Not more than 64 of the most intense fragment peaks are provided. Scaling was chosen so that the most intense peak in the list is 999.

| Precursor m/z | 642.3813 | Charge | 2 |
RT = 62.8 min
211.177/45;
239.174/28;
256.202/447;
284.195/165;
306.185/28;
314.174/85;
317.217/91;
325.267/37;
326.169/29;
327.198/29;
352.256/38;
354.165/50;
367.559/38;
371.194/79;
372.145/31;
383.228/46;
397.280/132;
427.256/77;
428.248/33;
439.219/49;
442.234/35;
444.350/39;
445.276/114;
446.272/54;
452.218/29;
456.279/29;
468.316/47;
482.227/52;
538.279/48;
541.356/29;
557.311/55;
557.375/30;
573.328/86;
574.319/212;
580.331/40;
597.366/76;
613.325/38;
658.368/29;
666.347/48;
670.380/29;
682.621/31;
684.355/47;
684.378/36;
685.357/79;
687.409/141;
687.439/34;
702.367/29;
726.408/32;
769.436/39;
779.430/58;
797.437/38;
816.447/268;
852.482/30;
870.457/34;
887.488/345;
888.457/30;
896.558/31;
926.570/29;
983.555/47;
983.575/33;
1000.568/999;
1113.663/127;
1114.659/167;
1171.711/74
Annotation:
| m/z | ion |
|---|---|
| 687.409 | y_5 |
| 816.447 | y_6 |
| 1113.663 | y_9 |
| 468.316 | b_4 |
| 597.366 | b_5 |
| 726.408 | b_6 |
| 797.437 | b_7 |
| 670.380 | y_5-NH3 |
| 779.430 | b_7-H2O |
| 1114.659 | y_9 iso1 |
Suggested sequence: [+57.0215]-IALLEEARRR 30%; else [+57.0215]-ILALEEARRR 5%; else anything else 65%
The order of two neighbouring residues is in doubt.
Precursor neutral mass: 1282.748 Da

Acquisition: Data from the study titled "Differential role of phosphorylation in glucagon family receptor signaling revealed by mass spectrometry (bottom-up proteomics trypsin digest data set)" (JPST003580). Source organism: Homo sapiens. Experimental condition: strain: FreeStyle 293-F; material: cells; treatment: biotinylated GCGR agonist; dose: 1 µM; time: 10 min. Proteins were digested with trypsin.